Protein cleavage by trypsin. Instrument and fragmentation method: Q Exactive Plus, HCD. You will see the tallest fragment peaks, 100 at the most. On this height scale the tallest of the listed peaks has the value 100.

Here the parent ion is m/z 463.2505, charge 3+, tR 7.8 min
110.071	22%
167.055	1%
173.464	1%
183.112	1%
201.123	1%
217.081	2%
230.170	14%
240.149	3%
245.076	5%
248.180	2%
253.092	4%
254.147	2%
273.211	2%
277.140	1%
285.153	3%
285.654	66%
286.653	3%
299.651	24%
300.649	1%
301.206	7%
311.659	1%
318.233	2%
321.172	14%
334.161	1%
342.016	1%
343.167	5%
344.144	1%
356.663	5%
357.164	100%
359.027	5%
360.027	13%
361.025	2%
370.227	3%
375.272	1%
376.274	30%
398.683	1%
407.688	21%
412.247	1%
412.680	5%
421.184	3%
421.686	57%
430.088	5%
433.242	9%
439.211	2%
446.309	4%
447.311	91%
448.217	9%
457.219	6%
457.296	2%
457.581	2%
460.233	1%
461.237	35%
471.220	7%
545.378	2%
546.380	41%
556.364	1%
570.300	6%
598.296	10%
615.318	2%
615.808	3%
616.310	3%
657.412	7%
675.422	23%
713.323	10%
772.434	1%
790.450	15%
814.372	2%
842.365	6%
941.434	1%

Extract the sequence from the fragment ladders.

The neutral mass of the precursor (m/z 463.2505, 3+) is 1386.730 Da.

y ladder (C-terminus first), start = water + proton (19.018):
y1 376.274: +357.256 = K(+229.16)
y2 447.311: +71.037 = A
y3 546.380: +99.069 = V
y4 675.422: +129.042 = E
y5 790.450: +115.028 = D
Gap from the last y ion to MH+: 597.29 = residues left unassigned

Reading from the N-terminal end, the b series starts at a proton (1.007):
b1 301.206: +300.199 = A with the terminal +229.16
b2 461.237: +160.031 = C(+57.02)
b3 598.296: +137.059 = H
b4 713.323: +115.027 = D
b5 842.365: +129.042 = E
b6 941.434: +99.069 = V
Going from the last b ion to the whole peptide (MH+ minus water): 428.29 = perhaps A + K(+229.16) (order unknown)

The matched peptide reads [+229.1629]-AC[+57.0215]HDEVAK[+229.1629] and has a calculated mass of 1386.733 Da.

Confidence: 99%
Matched peaks: {"y1+": 376.274, "y2+": 447.311, "y3+": 546.380, "y4+": 675.422, "y5+": 790.450, "b1+": 301.206, "b2+": 461.237, "b3+": 598.296, "b3++": 299.651, "b4+": 713.323, "b4++": 357.164, "b5+": 842.365, "b5++": 421.686, "b6+": 941.434, "b6++": 471.220, "y4-H2O+": 657.412, "y5-H2O+": 772.434, "b5-H2O++": 412.680, "a1+": 273.211, "a2+": 433.242, "a3+": 570.300, "a5+": 814.372, "DE-CO internal": 217.081, "DE internal": 245.076, "HD internal": 253.092, "DEV internal": 344.144, "immonium H": 110.071, "whole tag": 230.170}